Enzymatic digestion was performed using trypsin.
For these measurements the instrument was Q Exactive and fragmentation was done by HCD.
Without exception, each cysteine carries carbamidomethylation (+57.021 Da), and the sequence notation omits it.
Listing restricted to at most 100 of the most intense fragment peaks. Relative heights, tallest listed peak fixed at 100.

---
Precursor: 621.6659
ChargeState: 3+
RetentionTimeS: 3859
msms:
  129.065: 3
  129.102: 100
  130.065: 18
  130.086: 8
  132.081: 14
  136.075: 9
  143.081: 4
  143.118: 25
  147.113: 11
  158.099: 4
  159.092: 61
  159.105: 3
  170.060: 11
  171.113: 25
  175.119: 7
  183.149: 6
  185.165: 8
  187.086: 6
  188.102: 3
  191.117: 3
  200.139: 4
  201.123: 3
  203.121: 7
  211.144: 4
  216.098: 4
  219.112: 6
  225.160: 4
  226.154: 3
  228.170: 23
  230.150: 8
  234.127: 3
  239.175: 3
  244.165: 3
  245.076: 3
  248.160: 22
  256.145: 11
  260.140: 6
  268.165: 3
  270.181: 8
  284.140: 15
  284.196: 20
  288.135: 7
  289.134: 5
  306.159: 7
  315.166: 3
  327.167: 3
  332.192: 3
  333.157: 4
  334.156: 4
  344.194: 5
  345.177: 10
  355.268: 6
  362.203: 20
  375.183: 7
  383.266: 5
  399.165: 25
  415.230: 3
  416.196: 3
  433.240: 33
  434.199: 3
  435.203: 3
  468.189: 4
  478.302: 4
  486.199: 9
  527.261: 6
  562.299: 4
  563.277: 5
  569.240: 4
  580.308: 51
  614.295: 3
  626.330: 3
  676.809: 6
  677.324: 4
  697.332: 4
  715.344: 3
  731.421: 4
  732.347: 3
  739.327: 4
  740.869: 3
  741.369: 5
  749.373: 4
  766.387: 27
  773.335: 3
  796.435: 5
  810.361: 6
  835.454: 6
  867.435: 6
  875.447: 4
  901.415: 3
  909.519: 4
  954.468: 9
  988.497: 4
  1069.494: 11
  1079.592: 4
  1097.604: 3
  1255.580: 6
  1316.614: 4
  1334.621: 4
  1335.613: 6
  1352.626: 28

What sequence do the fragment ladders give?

At charge 3+, a precursor m/z of 621.6659 gives a neutral mass of 1861.976 Da.

y series, C-terminal residue first, counted from water plus a proton (19.018):
y1 147.113: +128.095 = K
y2 248.160: +101.047 = T
y3 362.203: +114.043 = N
y4 433.240: +71.037 = A
y5 580.308: +147.068 = F
y6 766.387: +186.079 = W
y7 867.435: +101.048 = T
y8 954.468: +87.033 = S
y9 1069.494: +115.026 = maybe D
y10 1255.580: +186.086 = W
y11 1352.626: +97.046 = P
Last y ion to whole peptide (MH+): 510.36 = a gap, not read here

Take a proton (1.007) as the start and read the b series from the N-terminus:
b2 171.113: +170.106 = a gap that may be A + V, or G + L/I (this step gives no order)
b3 284.196: +113.083 = L/I
b4 383.266: +99.070 = V
b ion 909.519: +526.253 = a gap, not read here
b ion 1097.604: +188.085 = a gap that may be S + T (this step gives no order)

b 383.266 plus y 1352.626 differs from the neutral mass plus two protons by 128.10 = K

Sequence with mass gaps: <gap 170.106>LVKPW<gap 115.026>STWFANTK. Mass does not tell L from I, so L stands for either.

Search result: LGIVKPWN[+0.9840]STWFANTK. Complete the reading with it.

The gap of 170.106 is LG, calculated 170.106.
The gap of 115.026 is N[+0.9840], calculated 115.027.
Calculated mass 1861.973 Da; observed 1861.976 Da.

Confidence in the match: near certain
Peak assignments: 147.113 [y1] | 248.160 [y2] | 362.203 [y3] | 433.240 [y4] | 580.308 [y5] | 766.387 [y6] | 867.435 [y7] | 954.468 [y8] | 1069.494 [y9] | 1255.580 [y10] | 1352.626 [y11] | 740.869 [y12++] | 875.447 [y15++] | 171.113 [b2] | 284.196 [b3] | 383.266 [b4] | 909.519 [b8] | 1097.604 [b10] | 129.102 [y1-H2O] | 130.086 [y1-NH3] | 230.150 [y2-H2O] | 344.194 [y3-H2O] | 345.177 [y3-NH3] | 415.230 [y4-H2O] | 562.299 [y5-H2O] | 563.277 [y5-NH3] | 375.183 [y6-NH3++] | 1334.621 [y11-H2O] | 732.347 [y12-NH3++] | 1079.592 [b10-H2O] | 143.118 [a2] | 355.268 [a4] | 188.102 [int(NT-CO)] | 191.117 [int(FA-CO)] | 216.098 [int(NT)] | 219.112 [int(FA)] | 226.154 [int(KP)] | 228.170 [int(VK)] | 256.145 [int(PW-CO)] | 260.140 [int(TW-CO)] | 270.181 [int(GIV)] | 284.140 [int(PW)] | 288.135 [int(TW)] | 306.159 [int(WF-CO)] | 333.157 [int(FAN)] | 334.156 [int(WF)] | 399.165 [int(PWN[+0.9840])] | 435.203 [int(TWF)] | 486.199 [int(PWN[+0.9840]S)] | 527.261 [int(KPWN[+0.9840])] | 159.092 [immonium W] | 741.369 [y12++ isotope]